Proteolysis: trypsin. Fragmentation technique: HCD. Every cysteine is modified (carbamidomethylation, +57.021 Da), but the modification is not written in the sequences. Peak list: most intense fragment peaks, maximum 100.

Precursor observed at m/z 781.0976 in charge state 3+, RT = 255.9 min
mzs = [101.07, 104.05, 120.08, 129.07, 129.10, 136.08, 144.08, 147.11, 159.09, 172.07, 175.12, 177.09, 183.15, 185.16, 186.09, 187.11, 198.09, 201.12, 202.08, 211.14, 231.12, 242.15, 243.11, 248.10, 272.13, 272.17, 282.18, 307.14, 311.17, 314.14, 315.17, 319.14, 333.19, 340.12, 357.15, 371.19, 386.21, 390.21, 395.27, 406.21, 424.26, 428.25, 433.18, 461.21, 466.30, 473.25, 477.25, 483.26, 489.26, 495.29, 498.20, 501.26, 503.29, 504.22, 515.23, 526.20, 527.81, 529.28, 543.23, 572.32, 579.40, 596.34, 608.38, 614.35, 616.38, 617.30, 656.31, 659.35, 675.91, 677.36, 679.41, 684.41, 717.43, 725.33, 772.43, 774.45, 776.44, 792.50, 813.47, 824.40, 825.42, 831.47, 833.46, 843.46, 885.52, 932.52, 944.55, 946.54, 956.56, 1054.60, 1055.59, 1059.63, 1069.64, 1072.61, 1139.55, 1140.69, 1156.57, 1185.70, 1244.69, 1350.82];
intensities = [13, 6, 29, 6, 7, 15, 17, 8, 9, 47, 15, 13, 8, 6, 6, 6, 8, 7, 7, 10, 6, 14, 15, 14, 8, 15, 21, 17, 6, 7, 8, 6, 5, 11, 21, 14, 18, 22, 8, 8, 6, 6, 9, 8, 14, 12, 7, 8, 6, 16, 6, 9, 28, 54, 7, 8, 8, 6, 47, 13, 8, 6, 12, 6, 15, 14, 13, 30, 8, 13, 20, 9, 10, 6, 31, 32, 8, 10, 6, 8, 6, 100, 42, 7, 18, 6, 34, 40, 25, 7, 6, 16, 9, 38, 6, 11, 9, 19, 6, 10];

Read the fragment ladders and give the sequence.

The neutral mass of the precursor (m/z 781.0976, 3+) is 2340.271 Da.

In the y series, reading runs from the C-terminus and begins at water plus a proton (19.018):
y1 175.12: +156.10 = R
y3 333.19: +158.07 = a gap consistent with A + S, or G + T
y4 390.21: +57.02 = G
y5 503.29: +113.08 = L/I
y6 616.38: +113.09 = L/I
y7 717.43: +101.05 = T
y8 774.45: +57.02 = G
y9 831.47: +57.02 = G
y10 944.55: +113.08 = L/I
y11 1072.61: +128.06 = Q
y12 1185.70: +113.09 = L/I
MH+ exceeds the last y ion by 1155.58, corresponding to a gap, left open

b ions: N-terminus first, starting mass one proton (1.007):
b(n) 172.07: +171.06 = a gap consistent with G + N
b(n) 243.11: +71.04 = A
b(n) 357.15: +114.04 = N
b(n) 543.23: +186.08 = W
b(n) 656.31: +113.08 = L/I
b(n) 1156.57: +500.26 = a gap, left open

The steps fix (171.06 Da)ANWL(500.26 Da)LQLGGTLLG(158.07 Da)R, where a mass stands for residues that they leave open. Leu and Ile weigh the same, so both are written L.

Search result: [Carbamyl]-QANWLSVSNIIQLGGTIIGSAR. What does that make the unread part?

- [Carbamyl]-Q: calculated 171.064, observed 171.06
- SVSNI: calculated 500.259, observed 500.26
- SA: calculated 158.069, observed 158.07
Peptide mass: 2340.255 Da (calculated).

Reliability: firm
Annotation:
831.47  y9
543.23  b4
172.07  b1
1072.61  y11
944.55  y10
774.45  y8
503.29  y5
390.21  y4
357.15  b3
1185.70  y12
144.08  a1
243.11  b2
616.38  y6
175.12  y1
656.31  b5
101.07  imm. Q
340.12  b3-NH3
717.43  y7
159.09  imm. W
1156.57  b10
526.20  b4-NH3
527.81  y11-H2O^2
824.40  b7-H2O
315.17  int SNI
1054.60  y11-H2O
428.25  int SNII
1055.59  y11-NH3
1139.55  b10-NH3
333.19  y3